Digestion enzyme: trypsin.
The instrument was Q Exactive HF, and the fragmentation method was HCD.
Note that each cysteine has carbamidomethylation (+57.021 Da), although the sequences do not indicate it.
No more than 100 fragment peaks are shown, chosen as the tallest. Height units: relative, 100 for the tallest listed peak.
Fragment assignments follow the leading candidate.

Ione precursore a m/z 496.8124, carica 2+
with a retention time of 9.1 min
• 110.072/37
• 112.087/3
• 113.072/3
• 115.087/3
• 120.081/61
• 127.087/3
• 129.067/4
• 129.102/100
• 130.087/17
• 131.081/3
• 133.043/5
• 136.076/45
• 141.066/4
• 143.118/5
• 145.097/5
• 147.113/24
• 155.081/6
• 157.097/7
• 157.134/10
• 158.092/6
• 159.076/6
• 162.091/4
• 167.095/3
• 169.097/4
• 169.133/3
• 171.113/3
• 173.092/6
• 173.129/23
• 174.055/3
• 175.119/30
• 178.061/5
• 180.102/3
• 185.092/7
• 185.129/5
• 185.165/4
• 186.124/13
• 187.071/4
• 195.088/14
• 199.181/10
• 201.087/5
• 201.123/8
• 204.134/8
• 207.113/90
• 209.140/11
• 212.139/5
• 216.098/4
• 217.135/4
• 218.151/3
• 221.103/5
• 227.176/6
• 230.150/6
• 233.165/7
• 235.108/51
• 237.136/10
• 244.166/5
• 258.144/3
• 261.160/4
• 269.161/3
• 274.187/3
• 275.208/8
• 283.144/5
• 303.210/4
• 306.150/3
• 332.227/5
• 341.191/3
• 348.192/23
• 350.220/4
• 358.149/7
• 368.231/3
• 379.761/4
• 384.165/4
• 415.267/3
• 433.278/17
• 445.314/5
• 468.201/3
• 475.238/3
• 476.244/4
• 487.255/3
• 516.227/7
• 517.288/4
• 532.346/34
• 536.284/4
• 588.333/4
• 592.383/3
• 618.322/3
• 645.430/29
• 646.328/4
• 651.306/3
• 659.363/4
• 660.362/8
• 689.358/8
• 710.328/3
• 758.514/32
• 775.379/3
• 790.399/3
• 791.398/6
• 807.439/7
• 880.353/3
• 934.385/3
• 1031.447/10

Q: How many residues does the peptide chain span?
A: The peptide has 9 residues.

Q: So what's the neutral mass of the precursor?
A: Taking the proton mass 1.00728 off the m/z and then multiplying by 2 gives 991.610 Da.

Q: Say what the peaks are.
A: 147.113 y1, 275.208 y2, 433.278 y4, 532.346 y5, 645.430 y6, 758.514 y7, 379.761 y7++, 235.108 b2, 348.192 b3, 129.102 y1-H2O, 130.087 y1-NH3, 415.267 y4-H2O, 207.113 a2, 258.144 internal-VGT, 120.081 immonium F

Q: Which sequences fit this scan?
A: SFLIVGTKK, 99%

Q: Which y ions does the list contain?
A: y1, y2, y4, y5, y6 and y7.